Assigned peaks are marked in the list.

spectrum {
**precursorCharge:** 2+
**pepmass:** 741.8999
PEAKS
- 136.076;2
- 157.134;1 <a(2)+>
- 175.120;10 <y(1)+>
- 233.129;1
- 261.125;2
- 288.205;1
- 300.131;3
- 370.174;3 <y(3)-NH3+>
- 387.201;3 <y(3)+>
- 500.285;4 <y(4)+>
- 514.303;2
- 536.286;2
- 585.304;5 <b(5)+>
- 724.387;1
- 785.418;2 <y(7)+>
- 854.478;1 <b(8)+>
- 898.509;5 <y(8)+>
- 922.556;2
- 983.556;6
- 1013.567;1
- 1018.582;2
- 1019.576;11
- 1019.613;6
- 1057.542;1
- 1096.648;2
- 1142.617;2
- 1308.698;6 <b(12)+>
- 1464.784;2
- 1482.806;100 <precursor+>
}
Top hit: ALREDLGVEIPDR (almost certain, 99%)
Mods: none; Monoisotopic mass: 1481.7838 Da; Explained intensity: 74%; Backbone bonds with an ion: 6 of 12; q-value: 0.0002; Source protein: Linear gramicidin synthase subunit B (lgrB1, A0ABY3YSQ8); Position in protein: 2452-2464; Species: Streptomyces rimosus; Order not shown by the fragments: A1-D5, G7-V8, P11-D12

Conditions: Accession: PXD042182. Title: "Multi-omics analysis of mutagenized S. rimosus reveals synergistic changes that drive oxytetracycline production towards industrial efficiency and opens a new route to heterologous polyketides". Sampled organism(s): Streptomyces rimosus subsp. rimosus. The sample: material: cells. Enzymatic digestion was performed using trypsin. Acquisition instrument: Q Exactive HF. Fragments with a clear isotope pattern were recalculated as singly charged ions.